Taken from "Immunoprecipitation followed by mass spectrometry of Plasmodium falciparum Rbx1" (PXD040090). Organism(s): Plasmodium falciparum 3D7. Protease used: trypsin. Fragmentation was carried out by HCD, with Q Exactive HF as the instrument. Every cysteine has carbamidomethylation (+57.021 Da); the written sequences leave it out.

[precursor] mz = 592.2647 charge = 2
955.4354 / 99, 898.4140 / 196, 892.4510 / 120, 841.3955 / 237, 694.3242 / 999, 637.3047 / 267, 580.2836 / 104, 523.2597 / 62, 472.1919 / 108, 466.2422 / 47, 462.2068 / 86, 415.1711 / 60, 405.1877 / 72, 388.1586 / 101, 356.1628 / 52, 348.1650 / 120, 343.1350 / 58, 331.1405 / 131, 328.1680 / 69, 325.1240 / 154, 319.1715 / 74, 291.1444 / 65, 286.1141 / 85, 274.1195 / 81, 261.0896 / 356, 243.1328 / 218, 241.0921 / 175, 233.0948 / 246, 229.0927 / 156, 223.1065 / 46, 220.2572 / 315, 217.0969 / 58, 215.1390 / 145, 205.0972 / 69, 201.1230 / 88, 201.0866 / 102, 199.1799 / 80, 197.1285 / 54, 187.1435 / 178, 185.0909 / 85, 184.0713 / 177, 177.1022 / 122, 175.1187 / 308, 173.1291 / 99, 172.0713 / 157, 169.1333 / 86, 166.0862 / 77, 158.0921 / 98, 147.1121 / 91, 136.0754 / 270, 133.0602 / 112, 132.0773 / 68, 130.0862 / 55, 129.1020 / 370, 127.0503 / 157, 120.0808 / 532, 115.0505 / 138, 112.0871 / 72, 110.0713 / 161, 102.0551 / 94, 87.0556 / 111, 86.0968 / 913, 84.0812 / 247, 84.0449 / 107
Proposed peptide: GGGGGGFGGGGFGSR
Posterior probability: 99%
Could also be: none close
Modifications: none; Chemical formula: C49H70N18O17; Precursor mass error: -1.5 ppm; Intensity explained: 39%; Backbone bonds with an ion: 12 of 14; From protein: Keratin, type II cytoskeletal 2 epidermal (KRT2, P35908); Protein's organism: Homo sapiens; Neutral mass: 1182.515 Da; Peptide ends: one end was not made by the enzyme
Peaks accounted for: 175.12 (y1) | 319.17 (y3) | 466.24 (y4) | 523.26 (y5) | 580.28 (y6) | 637.30 (y7) | 694.32 (y8) | 841.40 (y9) | 898.41 (y10) | 955.44 (y11) | 115.05 (b2) | 172.07 (b3) | 229.09 (b4) | 286.11 (b5) | 343.14 (b6) | 158.09 (y1-NH3) | 325.12 (b6-H2O) | 472.19 (b7-H2O) | 87.06 (a2) | 112.09 (imm. R-NH3) | 120.08 (imm. F)